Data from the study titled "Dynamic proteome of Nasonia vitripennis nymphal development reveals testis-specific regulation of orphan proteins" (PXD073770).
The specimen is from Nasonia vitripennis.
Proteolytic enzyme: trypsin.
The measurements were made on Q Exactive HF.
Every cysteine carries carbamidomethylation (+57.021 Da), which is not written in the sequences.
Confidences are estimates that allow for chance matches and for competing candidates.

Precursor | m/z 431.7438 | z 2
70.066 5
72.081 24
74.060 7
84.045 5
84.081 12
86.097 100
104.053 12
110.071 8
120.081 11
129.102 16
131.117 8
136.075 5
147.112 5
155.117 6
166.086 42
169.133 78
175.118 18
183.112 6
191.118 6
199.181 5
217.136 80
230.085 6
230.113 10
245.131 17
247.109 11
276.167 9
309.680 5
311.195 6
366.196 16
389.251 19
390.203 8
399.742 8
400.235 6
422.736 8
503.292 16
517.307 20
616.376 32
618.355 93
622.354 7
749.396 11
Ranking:
1. LMTQLTR, probability 0.99
Molecular formula: C36H67N11O11S; Monoisotopic mass: 861.4742 Da; Precursor error: -1.4 ppm; Share of listed intensity explained: 56%; Bond coverage: 6 of 6; Order taken from the database: none
Peak labels:
74.060	Imm-T
84.045	Imm-Q-NH3
86.097	Imm-L/I
104.053	Imm-M
175.118	y1
217.136	a2
230.113	internal TQ
245.131	b2
276.167	y2
309.680	y5++
366.196	y6-H2O++
389.251	y3
422.736	prec-H2O++
517.307	y4
618.355	y5
749.396	y6